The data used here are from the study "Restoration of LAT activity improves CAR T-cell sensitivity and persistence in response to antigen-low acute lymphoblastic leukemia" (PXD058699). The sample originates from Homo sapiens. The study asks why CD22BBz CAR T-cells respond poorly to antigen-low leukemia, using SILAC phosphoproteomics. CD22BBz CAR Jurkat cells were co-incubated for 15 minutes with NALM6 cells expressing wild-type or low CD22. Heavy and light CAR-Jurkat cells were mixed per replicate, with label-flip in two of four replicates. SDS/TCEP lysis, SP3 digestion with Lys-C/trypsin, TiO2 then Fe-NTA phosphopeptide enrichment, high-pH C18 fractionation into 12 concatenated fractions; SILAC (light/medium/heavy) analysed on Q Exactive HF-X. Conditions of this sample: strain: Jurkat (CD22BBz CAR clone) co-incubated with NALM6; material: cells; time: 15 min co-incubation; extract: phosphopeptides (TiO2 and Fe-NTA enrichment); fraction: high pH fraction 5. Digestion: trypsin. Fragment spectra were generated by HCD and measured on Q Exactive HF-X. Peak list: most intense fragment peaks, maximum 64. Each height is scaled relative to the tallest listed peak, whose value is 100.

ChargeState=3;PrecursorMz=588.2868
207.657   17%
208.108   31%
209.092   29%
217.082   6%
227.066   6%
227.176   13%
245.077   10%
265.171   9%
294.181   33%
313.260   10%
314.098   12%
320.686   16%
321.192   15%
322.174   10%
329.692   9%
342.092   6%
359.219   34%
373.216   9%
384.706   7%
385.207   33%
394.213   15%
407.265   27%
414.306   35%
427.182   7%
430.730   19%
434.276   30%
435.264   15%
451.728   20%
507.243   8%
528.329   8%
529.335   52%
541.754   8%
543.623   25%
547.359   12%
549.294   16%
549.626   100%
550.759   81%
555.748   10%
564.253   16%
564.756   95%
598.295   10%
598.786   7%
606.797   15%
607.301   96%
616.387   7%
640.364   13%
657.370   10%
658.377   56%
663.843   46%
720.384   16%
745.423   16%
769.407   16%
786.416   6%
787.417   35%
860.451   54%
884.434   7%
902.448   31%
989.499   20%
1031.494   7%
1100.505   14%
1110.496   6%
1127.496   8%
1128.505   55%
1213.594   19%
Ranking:
- QPLLLS[+79.9663]EDEEDTK[+4.0251]R[+6.0201] | 99%
Formula: C64[13C]6H114[2H]4N19O31P
Precursor mass error: -2.6 ppm
Backbone bonds with an ion: 7 of 13
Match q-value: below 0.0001
Order not fixed by the main ion series: Q1-S6, K13-R14
Peak annotations:
y10-H3PO4++: 607.301
y9-H3PO4++: 550.759
y5: 658.377
y4: 529.335
y11-H3PO4++: 663.843
y3: 414.306
y6: 787.417
y6-H2O++: 385.207
y7: 902.448
b2-H2O: 208.108
b4-H2O: 434.276
b2-NH3: 209.092
y7++: 451.728
y10-H3PO4: 1213.594
y3++: 207.657
y12-H3PO4++: 720.384
y6-H2O: 769.407
y5-H2O++: 320.686
y6++: 394.213
b4-NH3: 435.264
b3-H2O: 321.192
y9-H3PO4: 1100.505
y5-H2O: 640.364
int. LL: 227.176
b5-H2O: 547.359
int. ED: 245.077
b3-NH3: 322.174
y2: 313.260
y5++: 329.692
y4++: 265.171
y8-H2O++: 507.243
y8: 1031.494
y7-H2O: 884.434
int. DT: 217.082
int. ED-H2O: 227.066